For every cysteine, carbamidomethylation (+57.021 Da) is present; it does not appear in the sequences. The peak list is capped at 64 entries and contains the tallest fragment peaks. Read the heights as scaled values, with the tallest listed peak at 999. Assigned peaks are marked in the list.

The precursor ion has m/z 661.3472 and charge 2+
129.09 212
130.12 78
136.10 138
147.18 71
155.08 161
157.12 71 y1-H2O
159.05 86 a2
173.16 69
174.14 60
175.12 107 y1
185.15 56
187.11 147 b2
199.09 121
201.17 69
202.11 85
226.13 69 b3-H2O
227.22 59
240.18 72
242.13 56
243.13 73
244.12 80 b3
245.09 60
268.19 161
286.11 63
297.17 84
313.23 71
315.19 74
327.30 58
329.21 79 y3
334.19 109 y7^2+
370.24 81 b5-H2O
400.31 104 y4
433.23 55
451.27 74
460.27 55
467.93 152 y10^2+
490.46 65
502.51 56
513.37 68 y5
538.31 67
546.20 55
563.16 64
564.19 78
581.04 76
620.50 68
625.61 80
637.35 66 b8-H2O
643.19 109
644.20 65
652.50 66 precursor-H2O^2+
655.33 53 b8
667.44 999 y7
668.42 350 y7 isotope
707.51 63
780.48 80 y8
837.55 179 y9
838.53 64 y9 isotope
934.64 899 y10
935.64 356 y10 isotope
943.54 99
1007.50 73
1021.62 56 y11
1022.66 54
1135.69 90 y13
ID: GEGGSPGLPGIAGPR
Confidence: almost certain
Next best: none close
Modifications: none
Calculated mass: 1320.6786 Da
Precursor error: +0.9 ppm
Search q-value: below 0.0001
Protein: Collagen alpha-1(III) chain (Col3a1, P08121)
Taxon: Mus musculus
Observed mass: 1320.680 Da
Residues whose order the peaks leave open: G1-E2, P9-G10, G13-P14

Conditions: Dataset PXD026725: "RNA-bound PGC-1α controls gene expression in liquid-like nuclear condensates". The sample originates from Mus musculus. Enzyme used for proteolysis: trypsin. The fragment scans are low resolution (about ±0.5 m/z).